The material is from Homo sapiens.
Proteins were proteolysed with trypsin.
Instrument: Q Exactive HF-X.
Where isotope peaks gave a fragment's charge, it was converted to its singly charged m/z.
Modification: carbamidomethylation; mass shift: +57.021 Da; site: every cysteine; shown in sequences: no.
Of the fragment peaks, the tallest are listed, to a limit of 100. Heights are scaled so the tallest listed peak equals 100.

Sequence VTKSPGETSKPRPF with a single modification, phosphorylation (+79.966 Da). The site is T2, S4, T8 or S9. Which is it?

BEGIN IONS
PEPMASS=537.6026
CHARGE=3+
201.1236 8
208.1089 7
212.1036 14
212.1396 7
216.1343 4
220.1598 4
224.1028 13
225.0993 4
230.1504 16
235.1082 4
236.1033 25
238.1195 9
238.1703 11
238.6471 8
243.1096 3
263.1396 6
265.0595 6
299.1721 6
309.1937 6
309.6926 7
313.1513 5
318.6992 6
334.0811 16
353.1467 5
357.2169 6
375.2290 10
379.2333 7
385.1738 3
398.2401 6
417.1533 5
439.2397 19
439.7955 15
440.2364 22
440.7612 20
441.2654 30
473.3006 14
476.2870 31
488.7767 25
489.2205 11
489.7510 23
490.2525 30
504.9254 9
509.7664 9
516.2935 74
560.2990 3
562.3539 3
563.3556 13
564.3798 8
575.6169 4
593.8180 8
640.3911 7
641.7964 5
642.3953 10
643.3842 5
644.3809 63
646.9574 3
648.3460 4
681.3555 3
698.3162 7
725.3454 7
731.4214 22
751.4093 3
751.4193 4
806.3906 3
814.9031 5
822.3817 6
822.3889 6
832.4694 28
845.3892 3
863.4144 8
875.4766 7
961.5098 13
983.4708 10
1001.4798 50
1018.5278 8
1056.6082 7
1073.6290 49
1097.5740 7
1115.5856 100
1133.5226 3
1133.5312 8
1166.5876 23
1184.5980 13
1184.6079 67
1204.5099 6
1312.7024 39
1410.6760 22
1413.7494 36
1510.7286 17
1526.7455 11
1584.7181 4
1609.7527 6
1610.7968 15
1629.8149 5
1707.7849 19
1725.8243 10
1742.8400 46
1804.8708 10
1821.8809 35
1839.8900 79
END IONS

Modification at S4 explains b2 at 201.1236, y11++ at 641.7964 and y12 at 1410.6760; modification at T2 does not. The fragment evidence, y7 at 832.4694, y8 at 961.5098 and y10 at 1115.5856, agrees with S4 but not with T8. The evidence from y6 at 731.4214, y7 at 832.4694 and y10 at 1115.5856 fits S4 and not S9. The modification is on S4: VTKS(ph)PGETSKPRPF.

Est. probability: 99%
Fragment ions:
201.1236,b2
263.1396,y2
385.1738,PGET internal
398.2401,b4-H3PO4
509.7664,y9++
516.2935,y4
641.7964,y11++
681.3555,b7-H3PO4
731.4214,y6
832.4694,y7
961.5098,y8
1018.5278,y9
1097.5740,y10-H2O
1115.5856,y10
1184.6079,y11-H3PO4
1312.7024,y12-H3PO4
1410.6760,y12
1413.7494,y13-H3PO4
1610.7968,p